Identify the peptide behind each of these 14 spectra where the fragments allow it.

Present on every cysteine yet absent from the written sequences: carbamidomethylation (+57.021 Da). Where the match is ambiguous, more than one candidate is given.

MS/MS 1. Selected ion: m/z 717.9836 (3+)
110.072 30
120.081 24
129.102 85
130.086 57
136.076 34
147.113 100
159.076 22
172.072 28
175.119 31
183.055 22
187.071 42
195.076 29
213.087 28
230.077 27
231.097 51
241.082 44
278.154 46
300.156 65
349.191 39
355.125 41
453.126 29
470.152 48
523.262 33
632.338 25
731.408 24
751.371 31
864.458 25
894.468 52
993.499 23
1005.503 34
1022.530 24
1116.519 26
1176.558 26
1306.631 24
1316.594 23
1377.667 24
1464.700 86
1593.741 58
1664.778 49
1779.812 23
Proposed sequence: EENDAESATVRDEIEDAMK
Chance of being right: 0.99
Neutral mass: 2150.929 Da
Interpreted peaks:
147.113,y(1)+
1464.700,y(13)+
129.102,y(1)-H2O+
1593.741,y(14)+
130.086,y(1)-NH3+
231.097,a(2)+
1664.778,y(15)+
470.152,b(4)-H2O+
278.154,y(2)+
241.082,b(2)-H2O+
187.071,DA internal
355.125,b(3)-H2O+
349.191,y(3)+
230.077,ND internal
1306.631,y(11)+
1377.667,y(12)+
1779.812,y(16)+
159.076,SA internal

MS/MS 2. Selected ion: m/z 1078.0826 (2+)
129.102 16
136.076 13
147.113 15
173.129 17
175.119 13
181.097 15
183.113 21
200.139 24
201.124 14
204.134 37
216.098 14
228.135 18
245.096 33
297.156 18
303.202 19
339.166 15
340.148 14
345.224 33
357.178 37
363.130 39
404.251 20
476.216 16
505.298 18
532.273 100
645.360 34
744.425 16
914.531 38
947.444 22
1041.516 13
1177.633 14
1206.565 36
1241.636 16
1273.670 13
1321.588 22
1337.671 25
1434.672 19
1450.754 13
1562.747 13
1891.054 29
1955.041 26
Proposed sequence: SLPM(ox)LGFTHLQPAQLTTVGK
Chance of being right: 0.90
Neutral mass: 2154.151 Da
Interpreted peaks:
914.531,y(9)+
204.134,y(2)+
1891.054,y(18)-CH4SO+
1955.041,y(18)+
183.113,b(2)-H2O+
404.251,y(4)+
303.202,y(3)+
505.298,y(5)+
297.156,QPA internal
173.129,a(2)+
129.102,y(1)-H2O+
1241.636,b(11)+
147.113,y(1)+
1177.633,b(11)-CH4SO+
201.124,b(2)+

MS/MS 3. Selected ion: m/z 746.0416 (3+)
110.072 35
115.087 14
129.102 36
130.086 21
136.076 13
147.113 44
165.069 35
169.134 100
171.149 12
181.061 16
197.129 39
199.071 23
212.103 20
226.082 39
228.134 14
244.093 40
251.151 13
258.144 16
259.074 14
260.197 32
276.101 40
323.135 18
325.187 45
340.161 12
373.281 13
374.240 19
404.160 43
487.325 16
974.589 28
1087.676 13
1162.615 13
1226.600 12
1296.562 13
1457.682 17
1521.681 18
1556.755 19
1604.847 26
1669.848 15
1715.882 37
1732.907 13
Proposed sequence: ENPVQLDTLHM(ox)GHEM(ox)VIIK
Chance of being right: 0.90
Neutral mass: 2235.103 Da
Interpreted peaks:
325.187,PVQ internal
147.113,y(1)+
244.093,b(2)+
226.082,b(2)-H2O+
129.102,y(1)-H2O+
110.072,immonium H
260.197,y(2)+
1604.847,y(14)-CH4SO+
130.086,y(1)-NH3+
323.135,b(3)-H2O+
1732.907,y(15)-CH4SO+
373.281,y(3)+
1226.600,y(10)+

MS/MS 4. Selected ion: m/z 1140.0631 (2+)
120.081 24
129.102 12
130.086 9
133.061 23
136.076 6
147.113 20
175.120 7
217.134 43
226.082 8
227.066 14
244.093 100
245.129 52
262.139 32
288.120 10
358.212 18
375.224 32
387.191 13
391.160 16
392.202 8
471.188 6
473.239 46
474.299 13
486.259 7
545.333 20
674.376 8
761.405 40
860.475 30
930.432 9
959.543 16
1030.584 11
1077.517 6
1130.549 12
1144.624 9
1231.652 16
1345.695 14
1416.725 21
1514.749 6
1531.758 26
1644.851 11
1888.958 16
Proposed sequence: DQFPFLDANSNAVVSEAVIDK
Chance of being right: 0.99
Neutral mass: 2278.112 Da
Interpreted peaks:
244.093,b(2)+
245.129,FP internal
473.239,PFLD internal
217.134,FP-CO internal
761.405,y(7)+
262.139,y(2)+
375.224,y(3)+
860.475,y(8)+
1531.758,y(15)+
120.081,immonium F
1416.725,y(14)+
545.333,y(5)+
147.113,y(1)+
358.212,PFL internal
1231.652,y(12)+
1888.958,y(18)+
391.160,b(3)+
959.543,y(9)+
1345.695,y(13)+
227.066,b(2)-NH3+
387.191,VSEA internal
474.299,y(4)+
129.102,y(1)-H2O+
1644.851,y(16)+
1030.584,y(10)+
288.120,SEA internal
130.086,y(1)-NH3+
1144.624,y(11)+
674.376,y(6)+
226.082,b(2)-H2O+
1514.749,y(15)-NH3+
471.188,b(4)-NH3+

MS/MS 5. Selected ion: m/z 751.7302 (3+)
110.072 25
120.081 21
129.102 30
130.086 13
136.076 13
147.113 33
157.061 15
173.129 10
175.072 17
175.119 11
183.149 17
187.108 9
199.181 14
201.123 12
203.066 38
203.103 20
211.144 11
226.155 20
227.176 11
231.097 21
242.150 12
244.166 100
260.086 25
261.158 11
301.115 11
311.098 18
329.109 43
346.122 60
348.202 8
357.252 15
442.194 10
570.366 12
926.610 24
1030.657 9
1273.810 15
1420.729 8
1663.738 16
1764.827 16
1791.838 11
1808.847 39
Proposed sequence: SDGSIQMCTPIHPIFLVLPK
Chance of being right: 0.90
Neutral mass: 2252.169 Da
Interpreted peaks:
244.166,y(2)+
329.109,b(4)-H2O+
203.066,b(2)+
147.113,y(1)+
129.102,y(1)-H2O+
260.086,b(3)+
110.072,immonium H
926.610,y(8)+
120.081,immonium F
226.155,y(2)-H2O+
183.149,PI-CO internal
175.072,a(2)+
357.252,y(3)+
1273.810,y(11)+
130.086,y(1)-NH3+
570.366,PIFLV internal
242.150,IQ internal
201.123,SI internal
261.158,IF internal
211.144,PI internal
173.129,SI-CO internal
442.194,b(5)-H2O+
348.202,PIH internal

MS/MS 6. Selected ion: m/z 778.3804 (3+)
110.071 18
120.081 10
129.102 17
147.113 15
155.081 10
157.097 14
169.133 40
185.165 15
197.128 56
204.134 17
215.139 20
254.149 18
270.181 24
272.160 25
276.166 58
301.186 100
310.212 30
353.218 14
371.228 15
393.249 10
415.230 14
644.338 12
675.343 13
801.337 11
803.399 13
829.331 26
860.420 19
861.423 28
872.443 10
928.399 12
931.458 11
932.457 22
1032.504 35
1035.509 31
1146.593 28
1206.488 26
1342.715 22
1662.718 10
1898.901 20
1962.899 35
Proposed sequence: VGLTPGMM(ox)ASTHVYDISAANPGK
Chance of being right: 0.50
Close rivals: VGLTPGM(ox)MASTHVYDISAANPGK 0.40
The doubt is over which residue is modified.
Neutral mass: 2332.119 Da
Interpreted peaks (first sequence):
301.186,y(3)+
1962.899,y(19)+
1035.509,y(10)+
272.160,GLT internal
270.181,b(3)+
1898.901,y(19)-CH4SO+
110.071,immonium H
254.149,GLT-H2O internal
129.102,a(2)+
204.134,y(2)+
371.228,b(4)+
147.113,y(1)+
157.097,b(2)+
353.218,b(4)-H2O+
415.230,y(4)+
644.338,y(7)+
872.443,y(9)+

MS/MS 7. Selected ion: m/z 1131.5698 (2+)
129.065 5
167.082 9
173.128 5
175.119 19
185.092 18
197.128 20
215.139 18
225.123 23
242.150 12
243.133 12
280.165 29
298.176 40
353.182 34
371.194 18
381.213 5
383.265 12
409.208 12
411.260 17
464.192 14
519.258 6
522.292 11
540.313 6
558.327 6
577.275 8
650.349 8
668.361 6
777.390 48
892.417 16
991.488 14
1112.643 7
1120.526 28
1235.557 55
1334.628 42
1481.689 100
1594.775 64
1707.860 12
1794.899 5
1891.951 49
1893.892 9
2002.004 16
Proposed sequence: ELQPSIIFVDEVDSLLCER
Chance of being right: 0.99
Neutral mass: 2261.125 Da
Interpreted peaks:
1481.689,y(12)+
1594.775,y(13)+
1235.557,y(10)+
1891.951,y(16)+
777.390,y(6)+
1334.628,y(11)+
298.176,PSI internal
353.182,b(3)-H2O+
280.165,PSI-H2O internal
1120.526,y(9)+
225.123,b(2)-H2O+
175.119,y(1)+
185.092,PS internal
215.139,a(2)+
371.194,b(3)+
411.260,PSII internal
892.417,y(7)+
2002.004,y(17)-H2O+
991.488,y(8)+
464.192,y(3)+
242.150,LQ internal
243.133,b(2)+
1707.860,y(14)+
167.082,PS-H2O internal
577.275,y(4)+
650.349,b(6)-H2O+
558.327,PSIIF internal
668.361,b(6)+
1794.899,y(15)+

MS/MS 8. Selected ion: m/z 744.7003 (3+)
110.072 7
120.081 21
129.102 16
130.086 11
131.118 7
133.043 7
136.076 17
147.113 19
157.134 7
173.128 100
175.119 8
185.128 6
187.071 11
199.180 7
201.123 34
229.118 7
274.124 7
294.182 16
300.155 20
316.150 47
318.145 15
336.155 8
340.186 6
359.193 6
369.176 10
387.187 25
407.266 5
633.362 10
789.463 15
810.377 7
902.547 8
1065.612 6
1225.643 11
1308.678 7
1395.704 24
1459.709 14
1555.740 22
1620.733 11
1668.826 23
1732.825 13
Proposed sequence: SLDAILCSM(ox)CYIRPELFK
Chance of being right: 0.99
Neutral mass: 2231.079 Da
Interpreted peaks:
173.128,a(2)+
316.150,b(3)+
201.123,b(2)+
387.187,b(4)+
1395.704,y(11)-CH4SO+
1668.826,y(13)-CH4SO+
1555.740,y(12)-CH4SO+
120.081,immonium F
300.155,LDA internal
147.113,y(1)+
136.076,immonium Y
294.182,y(2)+
129.102,y(1)-H2O+
789.463,y(6)+
1459.709,y(11)+
1732.825,y(13)+
130.086,y(1)-NH3+
1225.643,y(9)+
187.071,DA internal
369.176,b(4)-H2O+
633.362,y(5)+
902.547,y(7)+
157.134,AI-CO internal
810.377,y(12)++
229.118,LD internal
1308.678,y(10)-CH4SO+
133.043,immonium C(cam)
274.124,LC internal
1065.612,y(8)+
340.186,PEL internal
359.193,a(4)+
185.128,AI internal
407.266,y(3)+

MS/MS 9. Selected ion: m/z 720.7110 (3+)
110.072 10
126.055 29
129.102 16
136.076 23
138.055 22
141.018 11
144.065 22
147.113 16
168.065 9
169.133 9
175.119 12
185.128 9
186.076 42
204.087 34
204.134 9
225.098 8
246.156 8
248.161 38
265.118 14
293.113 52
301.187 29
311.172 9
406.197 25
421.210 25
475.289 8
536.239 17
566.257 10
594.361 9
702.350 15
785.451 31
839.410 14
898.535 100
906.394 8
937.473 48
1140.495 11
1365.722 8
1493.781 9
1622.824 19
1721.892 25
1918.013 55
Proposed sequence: QNPVVEQPRPVSSAGAAPEAR
Chance of being right: 0.80
Neutral mass: 2159.111 Da
Interpreted peaks:
1918.013,y(19)+
1721.892,y(17)+
1622.824,y(16)+
175.119,y(1)+
1493.781,y(15)+
1365.722,y(14)+
246.156,y(2)+
225.098,b(2)-H2O+

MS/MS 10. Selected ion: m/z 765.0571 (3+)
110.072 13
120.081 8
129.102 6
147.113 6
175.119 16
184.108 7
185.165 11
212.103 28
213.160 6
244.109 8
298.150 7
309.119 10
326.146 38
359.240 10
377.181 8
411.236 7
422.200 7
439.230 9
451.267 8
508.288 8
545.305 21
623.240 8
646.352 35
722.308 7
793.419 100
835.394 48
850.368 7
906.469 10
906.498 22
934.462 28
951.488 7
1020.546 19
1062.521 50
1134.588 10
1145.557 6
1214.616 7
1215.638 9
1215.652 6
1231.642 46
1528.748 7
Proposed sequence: LVTHGPDDVQPNNIFTGEIAR
Chance of being right: 0.99
Neutral mass: 2292.149 Da
Interpreted peaks:
793.419,y(7)+
1062.521,b(10)+
835.394,b(8)+
1231.642,y(11)+
326.146,PNN internal
646.352,y(6)+
212.103,PN internal
934.462,b(9)+
906.498,y(8)+
545.305,y(5)+
1020.546,y(9)+
175.119,y(1)+
110.072,immonium H
185.165,a(2)+
906.469,a(9)+
359.240,y(3)+
1134.588,y(10)+
439.230,VQPN internal
451.267,b(4)+
508.288,b(5)+
120.081,immonium F
184.108,PN-CO internal
1214.616,y(11)-NH3+
213.160,b(2)+

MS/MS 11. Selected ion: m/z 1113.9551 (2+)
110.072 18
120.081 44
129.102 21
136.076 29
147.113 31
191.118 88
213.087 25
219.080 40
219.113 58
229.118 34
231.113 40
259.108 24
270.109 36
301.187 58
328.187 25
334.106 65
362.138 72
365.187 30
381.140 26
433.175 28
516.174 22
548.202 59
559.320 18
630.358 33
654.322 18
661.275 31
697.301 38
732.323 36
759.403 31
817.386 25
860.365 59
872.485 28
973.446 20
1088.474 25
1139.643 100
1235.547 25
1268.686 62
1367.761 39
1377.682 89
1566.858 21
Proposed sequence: AFEPDGMDEFDIYSNMSMK
Chance of being right: 0.90
Neutral mass: 2225.896 Da
Interpreted peaks:
191.118,a(2)+
860.365,y(7)+
219.113,b(2)+
120.081,immonium F
697.301,y(6)+
270.109,PDG internal
147.113,y(1)+
365.187,y(3)+
136.076,immonium Y
1088.474,y(9)+
1235.547,y(10)+
516.174,PDGMD internal
129.102,y(1)-H2O+
973.446,y(8)+

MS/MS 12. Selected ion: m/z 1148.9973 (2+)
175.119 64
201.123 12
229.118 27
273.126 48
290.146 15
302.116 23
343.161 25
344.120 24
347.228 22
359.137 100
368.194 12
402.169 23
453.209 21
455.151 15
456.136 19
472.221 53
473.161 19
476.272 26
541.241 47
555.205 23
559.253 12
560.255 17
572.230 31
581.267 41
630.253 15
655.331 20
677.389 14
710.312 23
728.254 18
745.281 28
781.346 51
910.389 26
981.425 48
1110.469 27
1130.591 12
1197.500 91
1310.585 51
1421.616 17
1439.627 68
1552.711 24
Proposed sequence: (ac)-MVENNDIELSEAEAEQYDR
Chance of being right: 0.99
Neutral mass: 2295.980 Da
Interpreted peaks:
1197.500,y(10)+
1439.627,y(12)+
175.119,y(1)+
781.346,y(6)+
1310.585,y(11)+
981.425,y(8)+
273.126,b(2)+
581.267,y(4)+
745.281,b(6)+
229.118,VE internal
1110.469,y(9)+
910.389,y(7)+
343.161,VEN internal
344.120,NND internal
1552.711,y(13)+
402.169,b(3)+
710.312,y(5)+
453.209,y(3)+
473.161,ENND internal
728.254,b(6)-NH3+
1421.616,y(12)-H2O+
630.253,b(5)+
290.146,y(2)+
201.123,LS internal

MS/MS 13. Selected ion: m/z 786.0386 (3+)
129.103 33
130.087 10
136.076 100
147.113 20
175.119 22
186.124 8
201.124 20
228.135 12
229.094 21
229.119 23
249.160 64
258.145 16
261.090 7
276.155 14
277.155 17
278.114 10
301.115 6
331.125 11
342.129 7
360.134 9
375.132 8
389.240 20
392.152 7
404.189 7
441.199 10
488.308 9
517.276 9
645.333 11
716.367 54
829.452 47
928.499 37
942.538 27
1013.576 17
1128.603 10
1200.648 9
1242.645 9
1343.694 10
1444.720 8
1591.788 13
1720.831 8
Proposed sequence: LYNNMEFDESGKPDEVVLEK
Chance of being right: 0.99
Neutral mass: 2355.094 Da
Interpreted peaks:
136.076,immonium Y
249.160,a(2)+
928.499,y(8)+
129.103,y(1)-H2O+
229.119,EV internal
229.094,NN internal
201.124,EV-CO internal
147.113,y(1)+
389.240,y(3)+
277.155,b(2)+
258.145,y(2)-H2O+
276.155,y(2)+
1591.788,y(14)+
278.114,YN internal
441.199,PDEV internal
130.087,y(1)-NH3+
1200.648,y(11)+
488.308,y(4)+
360.134,NNM internal
375.132,NME internal
186.124,GK internal
1720.831,y(15)+
1444.720,y(13)+
342.129,PDE internal
261.090,ME internal

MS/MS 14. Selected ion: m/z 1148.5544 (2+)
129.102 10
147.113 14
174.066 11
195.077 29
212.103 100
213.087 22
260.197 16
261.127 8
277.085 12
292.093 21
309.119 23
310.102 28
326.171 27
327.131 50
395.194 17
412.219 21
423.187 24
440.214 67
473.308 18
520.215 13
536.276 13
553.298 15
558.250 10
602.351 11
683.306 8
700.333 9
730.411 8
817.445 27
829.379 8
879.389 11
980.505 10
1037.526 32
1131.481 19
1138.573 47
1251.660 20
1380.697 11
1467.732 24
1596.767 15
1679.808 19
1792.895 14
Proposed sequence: NPDIIM(ox)ESEITGYSQENVIK
Chance of being right: 0.99
Neutral mass: 2295.094 Da
Interpreted peaks:
212.103,b(2)+
440.214,b(4)+
327.131,b(3)+
1138.573,y(10)+
1037.526,y(9)+
195.077,b(2)-NH3+
310.102,b(3)-NH3+
326.171,PDI internal
817.445,y(7)+
1467.732,y(13)+
423.187,b(4)-NH3+
309.119,b(3)-H2O+
213.087,PD internal
412.219,a(4)+
1251.660,y(11)+
1679.808,y(15)-CH4SO+
473.308,y(4)+
260.197,y(2)+
1596.767,y(14)+
553.298,b(5)+
147.113,y(1)+
1792.895,y(16)-CH4SO+
536.276,b(5)-NH3+
277.085,M(ox)E internal
602.351,y(5)+
1380.697,y(12)+
129.102,y(1)-H2O+
980.505,y(8)+
700.333,b(6)+
730.411,y(6)+
261.127,IM(ox) internal
829.379,b(7)+
683.306,b(6)-NH3+

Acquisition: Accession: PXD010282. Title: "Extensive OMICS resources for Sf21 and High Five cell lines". The study's record names Spodoptera frugiperda and Trichoplusia ni. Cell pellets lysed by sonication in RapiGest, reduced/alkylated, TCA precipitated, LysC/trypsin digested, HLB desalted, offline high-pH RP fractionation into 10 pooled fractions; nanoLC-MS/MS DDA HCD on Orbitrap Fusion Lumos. Cleaved with trypsin. The software merged each recognised isotope cluster into one peak at charge 1.